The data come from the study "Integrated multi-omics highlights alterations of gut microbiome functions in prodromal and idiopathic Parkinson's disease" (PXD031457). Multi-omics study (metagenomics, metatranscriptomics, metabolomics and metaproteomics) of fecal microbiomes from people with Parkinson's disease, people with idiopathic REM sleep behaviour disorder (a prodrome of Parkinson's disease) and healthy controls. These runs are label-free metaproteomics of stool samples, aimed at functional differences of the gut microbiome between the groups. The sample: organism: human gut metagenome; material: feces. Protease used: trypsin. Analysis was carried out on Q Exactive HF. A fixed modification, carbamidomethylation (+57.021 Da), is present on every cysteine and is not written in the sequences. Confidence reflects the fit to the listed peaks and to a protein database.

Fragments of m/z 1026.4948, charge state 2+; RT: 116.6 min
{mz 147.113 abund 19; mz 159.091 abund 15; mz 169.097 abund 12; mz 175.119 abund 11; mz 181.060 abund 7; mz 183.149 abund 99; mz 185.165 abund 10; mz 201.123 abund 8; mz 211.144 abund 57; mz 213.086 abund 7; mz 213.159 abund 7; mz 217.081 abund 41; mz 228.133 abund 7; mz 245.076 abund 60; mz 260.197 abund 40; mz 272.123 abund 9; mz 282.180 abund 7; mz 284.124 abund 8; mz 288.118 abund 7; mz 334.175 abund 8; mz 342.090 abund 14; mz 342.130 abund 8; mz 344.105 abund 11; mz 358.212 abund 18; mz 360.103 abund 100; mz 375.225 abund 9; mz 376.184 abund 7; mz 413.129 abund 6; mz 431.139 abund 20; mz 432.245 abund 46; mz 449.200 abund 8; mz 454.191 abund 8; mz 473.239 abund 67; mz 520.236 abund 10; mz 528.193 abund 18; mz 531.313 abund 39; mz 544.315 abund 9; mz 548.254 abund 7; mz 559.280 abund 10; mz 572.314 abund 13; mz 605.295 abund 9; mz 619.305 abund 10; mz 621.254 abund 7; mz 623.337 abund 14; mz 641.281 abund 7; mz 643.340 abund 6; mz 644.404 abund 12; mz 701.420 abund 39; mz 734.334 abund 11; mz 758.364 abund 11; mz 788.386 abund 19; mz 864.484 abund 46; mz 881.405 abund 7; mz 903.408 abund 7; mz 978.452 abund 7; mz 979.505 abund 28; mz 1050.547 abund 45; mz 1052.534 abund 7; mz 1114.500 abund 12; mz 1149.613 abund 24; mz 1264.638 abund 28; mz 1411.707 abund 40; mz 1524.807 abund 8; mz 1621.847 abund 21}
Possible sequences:
1. DEDAPIFDVADYGLVGDLK 99%
Theoretical neutral mass: 2050.9735 Da | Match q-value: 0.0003 | Neutral mass: 2050.975 Da | Order not shown by the fragments: D1-E2, G13-L14
Ion assignments: {"y1": 147.113, "int AP": 169.097, "int PI-CO": 183.149, "int LV-CO": 185.165, "int PI": 211.144, "int LV": 213.159, "a2": 217.081, "b2": 245.076, "y2": 260.197, "int VGD": 272.123, "int API": 282.180, "int DAP": 284.124, "int YGL": 334.175, "b3-H2O": 342.090, "int PIF": 358.212, "b3": 360.103, "y3": 375.225, "int IFD": 376.184, "b4-H2O": 413.129, "b4": 431.139, "y4": 432.245, "int VADY": 449.200, "int PIFD": 473.239, "b5": 528.193, "y5": 531.313, "b6": 641.281, "int PIFDVA": 643.340, "y7": 701.420, "y8": 864.484, "y9": 979.505, "y10": 1050.547, "y11": 1149.613, "y12": 1264.638, "y13": 1411.707, "y14": 1524.807, "y15": 1621.847}